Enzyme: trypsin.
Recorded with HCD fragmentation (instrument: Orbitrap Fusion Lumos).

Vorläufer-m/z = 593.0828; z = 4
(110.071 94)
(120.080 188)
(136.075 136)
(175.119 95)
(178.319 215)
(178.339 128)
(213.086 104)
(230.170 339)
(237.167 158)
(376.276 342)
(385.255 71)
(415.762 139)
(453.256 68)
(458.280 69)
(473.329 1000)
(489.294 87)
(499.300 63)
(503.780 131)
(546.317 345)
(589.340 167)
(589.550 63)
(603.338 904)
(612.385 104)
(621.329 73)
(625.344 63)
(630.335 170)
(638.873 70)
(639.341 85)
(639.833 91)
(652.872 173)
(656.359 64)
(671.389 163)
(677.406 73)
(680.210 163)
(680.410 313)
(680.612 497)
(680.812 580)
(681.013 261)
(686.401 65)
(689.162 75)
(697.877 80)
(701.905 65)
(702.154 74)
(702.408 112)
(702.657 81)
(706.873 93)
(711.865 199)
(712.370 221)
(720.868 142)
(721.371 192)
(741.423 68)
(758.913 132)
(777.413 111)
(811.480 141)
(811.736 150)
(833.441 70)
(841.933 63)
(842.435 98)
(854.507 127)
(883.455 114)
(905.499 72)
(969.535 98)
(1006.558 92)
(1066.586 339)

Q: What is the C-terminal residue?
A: K (lysine).

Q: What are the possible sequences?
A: [+229.1629]-LDNVPHTPSSYIETLPK[+229.1629]
Probability: 99%
Competing matches: none close

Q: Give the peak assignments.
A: {"110.071": "Imm-H", "136.075": "Imm-Y", "230.170": "whole tag", "237.167": "y(2)^2", "376.276": "y(1)", "453.256": "b(6)^2", "458.280": "b(2)", "473.329": "y(2)", "503.780": "b(7)^2", "625.344": "y(9)-17^2", "630.335": "b(10)-18^2", "639.341": "b(10)^2", "671.389": "b(4)", "711.865": "b(11)-18^2", "712.370": "b(11)-18^2+i", "720.868": "b(11)^2", "721.371": "b(11)^2+i", "777.413": "b(12)^2", "841.933": "b(13)^2", "842.435": "b(13)^2+i", "883.455": "b(14)-18^2", "905.499": "b(6)", "1006.558": "b(7)"}

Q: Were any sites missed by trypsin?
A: None present.

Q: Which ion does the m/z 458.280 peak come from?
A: The ion b(2) gives the peak at m/z 458.280; it corresponds to the first 2 residues (LD), charge 1+.